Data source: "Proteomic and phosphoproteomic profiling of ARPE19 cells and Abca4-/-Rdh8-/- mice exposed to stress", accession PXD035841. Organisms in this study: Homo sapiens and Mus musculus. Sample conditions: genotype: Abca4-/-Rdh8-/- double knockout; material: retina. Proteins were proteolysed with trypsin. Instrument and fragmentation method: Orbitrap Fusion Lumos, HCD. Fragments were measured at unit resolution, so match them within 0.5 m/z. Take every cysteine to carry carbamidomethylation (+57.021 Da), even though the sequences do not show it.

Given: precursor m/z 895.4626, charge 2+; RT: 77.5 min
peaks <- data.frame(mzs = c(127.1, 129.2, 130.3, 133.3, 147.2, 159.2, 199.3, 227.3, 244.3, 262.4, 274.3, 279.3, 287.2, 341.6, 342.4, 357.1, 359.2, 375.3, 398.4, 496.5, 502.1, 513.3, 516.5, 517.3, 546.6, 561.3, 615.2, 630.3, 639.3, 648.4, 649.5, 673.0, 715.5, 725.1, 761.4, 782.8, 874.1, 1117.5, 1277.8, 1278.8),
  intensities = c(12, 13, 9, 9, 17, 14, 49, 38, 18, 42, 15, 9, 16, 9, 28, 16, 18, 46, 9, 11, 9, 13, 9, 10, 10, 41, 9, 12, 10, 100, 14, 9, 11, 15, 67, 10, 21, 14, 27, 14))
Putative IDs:
  ILDK[Carbamyl]CNEIISWLDK: 90%
Molecular formula: C79H128N20O25S; Error: +1.5 ppm; Intensity explained: 73%; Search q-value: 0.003; From protein: Heat shock cognate 71 kDa protein (Hspa8, P63017); Protein positions: 570-583; Organism: Mus musculus; Order not shown by the fragments: N6-I8
Marked peaks:
mz,ion
648.4,y5
761.4,y6
199.3,a2
375.3,y3
262.4,y2
561.3,y4
227.3,b2
342.4,b3
1277.8,y10
244.3,y2-H2O
147.2,y1
725.1,y11 2+
1117.5,y9
1278.8,y10 13C
159.2,imm W
649.5,y5 13C
513.3,b4
129.2,y1-H2O
630.3,y5-H2O or y10-H2O 2+
496.5,b4-NH3
639.3,y10 2+